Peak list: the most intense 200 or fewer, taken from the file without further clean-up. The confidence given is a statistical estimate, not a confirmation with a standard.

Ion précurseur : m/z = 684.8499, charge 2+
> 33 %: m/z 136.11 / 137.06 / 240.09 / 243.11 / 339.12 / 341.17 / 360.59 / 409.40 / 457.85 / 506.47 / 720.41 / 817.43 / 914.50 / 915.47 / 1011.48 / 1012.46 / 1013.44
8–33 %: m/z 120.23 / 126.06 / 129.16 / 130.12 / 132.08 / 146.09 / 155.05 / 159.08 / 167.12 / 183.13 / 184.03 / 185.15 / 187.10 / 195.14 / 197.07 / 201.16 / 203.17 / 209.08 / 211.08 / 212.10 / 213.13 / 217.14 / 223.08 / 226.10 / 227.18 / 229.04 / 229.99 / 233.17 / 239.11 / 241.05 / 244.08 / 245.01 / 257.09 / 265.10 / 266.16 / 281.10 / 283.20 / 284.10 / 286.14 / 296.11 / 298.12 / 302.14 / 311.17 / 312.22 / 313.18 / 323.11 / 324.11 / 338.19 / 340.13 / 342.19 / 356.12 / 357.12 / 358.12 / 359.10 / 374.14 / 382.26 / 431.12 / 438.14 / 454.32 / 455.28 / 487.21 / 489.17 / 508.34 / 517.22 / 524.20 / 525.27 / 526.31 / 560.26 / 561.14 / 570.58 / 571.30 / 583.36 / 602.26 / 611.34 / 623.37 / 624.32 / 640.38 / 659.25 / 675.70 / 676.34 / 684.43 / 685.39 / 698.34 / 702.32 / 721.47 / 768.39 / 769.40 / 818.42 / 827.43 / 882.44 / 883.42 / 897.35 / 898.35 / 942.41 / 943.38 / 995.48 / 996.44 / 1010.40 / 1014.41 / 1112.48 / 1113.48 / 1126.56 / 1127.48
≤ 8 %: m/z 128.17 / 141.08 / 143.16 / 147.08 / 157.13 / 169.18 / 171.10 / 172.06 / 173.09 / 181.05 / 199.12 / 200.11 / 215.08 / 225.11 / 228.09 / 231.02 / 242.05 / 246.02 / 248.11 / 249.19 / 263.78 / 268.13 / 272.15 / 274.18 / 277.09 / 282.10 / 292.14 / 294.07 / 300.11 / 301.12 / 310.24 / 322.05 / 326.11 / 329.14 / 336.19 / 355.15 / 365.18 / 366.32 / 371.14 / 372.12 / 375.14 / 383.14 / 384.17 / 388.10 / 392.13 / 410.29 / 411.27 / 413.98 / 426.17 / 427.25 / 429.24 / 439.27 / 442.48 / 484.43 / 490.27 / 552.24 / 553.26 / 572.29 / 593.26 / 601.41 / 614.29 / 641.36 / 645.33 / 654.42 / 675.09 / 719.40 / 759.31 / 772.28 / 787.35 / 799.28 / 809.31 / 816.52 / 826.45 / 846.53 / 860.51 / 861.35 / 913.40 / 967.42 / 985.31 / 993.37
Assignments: y1 = 185.15; y3 = 429.24; y4 = 526.31; y5 = 623.37; y6 = 720.41; y6(2+) = 360.59; y7 = 817.43; y7(2+) = 409.40; y8 = 914.50; y8(2+) = 457.85; y9 = 1011.48; y9(2+) = 506.47; b3 = 229.04; b4 = 358.12; b6 = 552.24; y1-18 = 167.12; b3-18 = 211.08; b3-17 = 212.10; b4-17 = 341.17; b5-17 = 438.14; b9-17 = 826.45; a3 = 201.16; y5 isotope = 624.32; y6 isotope = 721.47; y7 isotope = 818.42; y8 isotope = 915.47; y9 isotope = 1012.46
Plausible peptides:
* GGNEPPPPPPPFR(+10.01) 0.99
Calculated monoisotopic mass: 1367.6862 Da
Bonds covered: 9 of 12
From protein: Serine/threonine-protein phosphatase 1 regulatory subunit 10 (PPP1R10, Q96QC0)
Neutral mass: 1367.685 Da
Order taken from the database: G1-N3, P11-F12

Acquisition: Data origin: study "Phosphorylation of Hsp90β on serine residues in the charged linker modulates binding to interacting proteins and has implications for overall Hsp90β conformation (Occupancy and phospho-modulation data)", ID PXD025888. Material from Homo sapiens was analysed. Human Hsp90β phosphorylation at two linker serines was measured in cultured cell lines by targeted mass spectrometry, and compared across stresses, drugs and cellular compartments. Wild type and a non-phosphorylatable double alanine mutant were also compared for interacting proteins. The peptides were measured on Orbitrap Fusion. Fragments were measured at unit resolution, so match them within 0.5 m/z.